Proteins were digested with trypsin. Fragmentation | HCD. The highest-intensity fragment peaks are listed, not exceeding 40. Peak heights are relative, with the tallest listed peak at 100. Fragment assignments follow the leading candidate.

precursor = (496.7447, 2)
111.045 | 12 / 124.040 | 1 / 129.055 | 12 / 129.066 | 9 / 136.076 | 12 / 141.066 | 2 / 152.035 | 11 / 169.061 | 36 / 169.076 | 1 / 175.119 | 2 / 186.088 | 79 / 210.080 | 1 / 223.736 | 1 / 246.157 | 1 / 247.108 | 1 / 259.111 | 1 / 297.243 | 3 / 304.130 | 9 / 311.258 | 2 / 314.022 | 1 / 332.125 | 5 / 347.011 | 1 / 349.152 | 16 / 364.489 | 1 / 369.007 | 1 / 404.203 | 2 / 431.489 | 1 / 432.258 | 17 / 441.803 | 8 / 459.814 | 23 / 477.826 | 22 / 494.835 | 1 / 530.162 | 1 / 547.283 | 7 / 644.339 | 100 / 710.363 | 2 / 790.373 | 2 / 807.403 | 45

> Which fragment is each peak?
175.119 y1; 246.157 y2; 432.258 y4; 547.283 y5; 644.339 y6; 807.403 y7; 404.203 y7(2+); 186.088 b2; 349.152 b3; 790.373 y7-NH3; 169.061 b2-NH3; 332.125 b3-NH3; 136.076 immonium Y

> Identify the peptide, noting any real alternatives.
GQYPDSVAR
Match confidence: firm, 99%

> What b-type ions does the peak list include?
b2 and b3.

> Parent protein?
Paired box protein Pax-4 (PAX4, O43316), residues 192 to 200.

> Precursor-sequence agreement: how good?
The m/z calculates to 496.7434, so the error is +2.6 ppm.